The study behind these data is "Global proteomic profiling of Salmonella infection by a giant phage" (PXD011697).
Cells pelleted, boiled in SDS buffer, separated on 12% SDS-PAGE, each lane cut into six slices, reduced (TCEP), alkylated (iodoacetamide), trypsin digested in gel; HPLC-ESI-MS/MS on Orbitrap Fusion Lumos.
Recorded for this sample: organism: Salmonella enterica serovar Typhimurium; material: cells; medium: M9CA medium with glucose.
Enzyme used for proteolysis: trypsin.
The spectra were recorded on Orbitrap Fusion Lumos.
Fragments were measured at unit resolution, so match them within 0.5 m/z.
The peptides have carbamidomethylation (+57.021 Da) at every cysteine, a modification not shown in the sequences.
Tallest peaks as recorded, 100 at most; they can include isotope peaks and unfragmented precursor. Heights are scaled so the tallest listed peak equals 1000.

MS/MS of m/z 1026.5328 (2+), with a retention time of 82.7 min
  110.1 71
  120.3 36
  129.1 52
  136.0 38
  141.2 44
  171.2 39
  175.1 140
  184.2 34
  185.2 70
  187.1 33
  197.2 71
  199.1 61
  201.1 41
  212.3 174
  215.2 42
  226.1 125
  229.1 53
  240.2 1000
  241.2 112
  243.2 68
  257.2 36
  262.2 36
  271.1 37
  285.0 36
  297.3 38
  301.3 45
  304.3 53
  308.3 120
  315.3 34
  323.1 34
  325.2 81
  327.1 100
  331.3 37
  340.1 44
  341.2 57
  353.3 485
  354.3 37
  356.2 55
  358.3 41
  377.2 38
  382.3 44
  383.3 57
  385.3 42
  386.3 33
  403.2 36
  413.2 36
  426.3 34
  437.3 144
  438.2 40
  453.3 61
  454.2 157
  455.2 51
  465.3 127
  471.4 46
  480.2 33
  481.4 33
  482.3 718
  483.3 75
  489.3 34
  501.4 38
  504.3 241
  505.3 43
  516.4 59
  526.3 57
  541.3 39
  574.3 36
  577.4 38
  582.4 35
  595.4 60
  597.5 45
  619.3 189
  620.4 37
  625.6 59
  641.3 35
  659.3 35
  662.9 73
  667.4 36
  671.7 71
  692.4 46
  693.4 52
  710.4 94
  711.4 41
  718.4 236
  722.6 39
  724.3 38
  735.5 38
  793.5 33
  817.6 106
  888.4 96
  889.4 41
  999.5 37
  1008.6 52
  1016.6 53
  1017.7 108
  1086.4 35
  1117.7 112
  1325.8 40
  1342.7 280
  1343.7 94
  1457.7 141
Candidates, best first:
  [Delta:H(2)C(2)]-VNIEIDPQTQAVVDTVER, probability 85%
Monoisotopic mass: 2051.0535 Da
Share of listed intensity explained: 61%
Cleavages seen: 15 of 17
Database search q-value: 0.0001
Order not fixed by the main ion series: V1-N2, P7-Q8
Peak identities:
175.1  y1
304.3  y2
403.2  y3
504.3  y4
619.3  y5
718.4  y6
817.6  y7
888.4  y8
1016.6  y9
1117.7  y10
1342.7  y12
1457.7  y13
240.2  b2
353.3  b3
482.3  b4
595.4  b5
710.4  b6
385.3  y3-H2O
999.5  y9-NH3
465.3  b4-NH3
577.4  b5-H2O
692.4  b6-H2O
693.4  b6-NH3
212.3  a2
325.2  a3
454.2  a4
1017.7  p-H2O 2+
354.3  b3 13C
483.3  b4 13C
505.3  y4 13C
620.4  y5 13C
711.4  b6 13C
889.4  y8 13C
1343.7  y12 13C